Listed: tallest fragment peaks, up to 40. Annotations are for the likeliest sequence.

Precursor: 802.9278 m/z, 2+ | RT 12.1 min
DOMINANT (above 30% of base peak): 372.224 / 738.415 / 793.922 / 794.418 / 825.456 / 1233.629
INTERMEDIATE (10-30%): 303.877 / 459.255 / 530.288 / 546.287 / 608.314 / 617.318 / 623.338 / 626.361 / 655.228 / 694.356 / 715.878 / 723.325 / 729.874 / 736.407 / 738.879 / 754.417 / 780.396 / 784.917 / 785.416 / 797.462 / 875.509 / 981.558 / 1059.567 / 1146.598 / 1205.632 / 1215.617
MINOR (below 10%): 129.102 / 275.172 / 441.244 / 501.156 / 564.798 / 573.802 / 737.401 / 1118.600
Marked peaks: 129.102 [y1-H2O] | 275.172 [y3] | 372.224 [y4] | 441.244 [y5-H2O] | 459.255 [y5] | 530.288 [b9^2] | 546.287 [y6] | 564.798 [b10-H2O^2] | 573.802 [b10^2] | 608.314 [b11-H2O^2] | 617.318 [b11^2] | 626.361 [b5] | 694.356 [b13^2] | 715.878 [y14-H2O^2] | 729.874 [b14^2] | 736.407 [b6-H2O] | 754.417 [b6] | 780.396 [y8] | 793.922 [prec-H2O^2] | 794.418 [prec-NH3^2] | 797.462 [a7] | 825.456 [b7] | 1059.567 [b9] | 1118.600 [a10] | 1146.598 [b10] | 1205.632 [a11] | 1215.617 [b11-H2O] | 1233.629 [b11]
Peptide call: RLQVEQAPHSSPGAK (prob. 99%)
Calculated mass: 1603.8431 Da | Precursor error: -1.2 ppm | Bond coverage: 9 of 14 | Source protein: Guanosine-3',5'-bis(diphosphate) 3'-pyrophosphohydrolase MESH1 (HDDC3, Q8N4P3) | Species: Homo sapiens | Precursor neutral mass: 1603.841 Da | Stretches of unproven order: R1-E5, P8-H9

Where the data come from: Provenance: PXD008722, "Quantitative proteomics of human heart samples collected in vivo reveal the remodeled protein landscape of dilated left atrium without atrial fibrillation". The origin of the sample is Homo sapiens. Experimental condition: material: right atrium biopsy; clinical group: mitral valve regurgitation; fraction: 12. The digestion used trypsin. Spectra were acquired by HCD fragmentation; the instrument was Q Exactive.